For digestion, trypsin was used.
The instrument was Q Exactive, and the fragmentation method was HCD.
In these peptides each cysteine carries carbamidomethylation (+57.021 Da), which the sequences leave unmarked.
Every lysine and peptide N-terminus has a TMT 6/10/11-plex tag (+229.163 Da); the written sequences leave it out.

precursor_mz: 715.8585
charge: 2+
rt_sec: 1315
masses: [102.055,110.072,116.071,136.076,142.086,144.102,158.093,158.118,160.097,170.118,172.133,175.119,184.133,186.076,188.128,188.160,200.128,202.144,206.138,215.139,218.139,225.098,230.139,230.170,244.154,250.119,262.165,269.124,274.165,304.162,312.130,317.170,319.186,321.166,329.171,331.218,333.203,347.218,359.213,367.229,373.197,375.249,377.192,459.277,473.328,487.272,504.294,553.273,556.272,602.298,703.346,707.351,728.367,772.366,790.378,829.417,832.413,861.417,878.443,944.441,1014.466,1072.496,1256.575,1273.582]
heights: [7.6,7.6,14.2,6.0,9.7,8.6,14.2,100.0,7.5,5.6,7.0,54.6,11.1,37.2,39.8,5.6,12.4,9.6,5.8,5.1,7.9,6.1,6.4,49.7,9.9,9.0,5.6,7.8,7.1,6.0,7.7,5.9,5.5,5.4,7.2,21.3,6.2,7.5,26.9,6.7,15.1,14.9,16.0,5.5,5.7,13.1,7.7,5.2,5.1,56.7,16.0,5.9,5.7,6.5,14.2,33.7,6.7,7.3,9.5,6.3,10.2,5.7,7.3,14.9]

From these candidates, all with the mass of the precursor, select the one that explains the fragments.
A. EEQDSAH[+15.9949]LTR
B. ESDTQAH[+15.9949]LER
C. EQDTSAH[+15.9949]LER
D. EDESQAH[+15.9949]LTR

Option C. The b and y ion matches total 4 for A, 9 for B, 13 for C and 4 for D.

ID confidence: 0.90
Fragment ions:
mz,ion
175.119,y1 +R
304.162,y2 +E
728.367,y6
829.417,y7 +T
944.441,y8 +D
1072.496,y9 +Q
359.213,b1 +E
487.272,b2 +Q
602.298,b3 +D
703.346,b4 +T
790.378,b5 +S
861.417,b6 +A
1014.466,b7 +H[+15.9949]
158.093,y1-17
553.273,y4-17
772.366,b5-18
331.218,a1
459.277,a2
312.130,internal SAH[+15.9949]
102.055,immonium E
110.072,immonium H
230.170,intact tag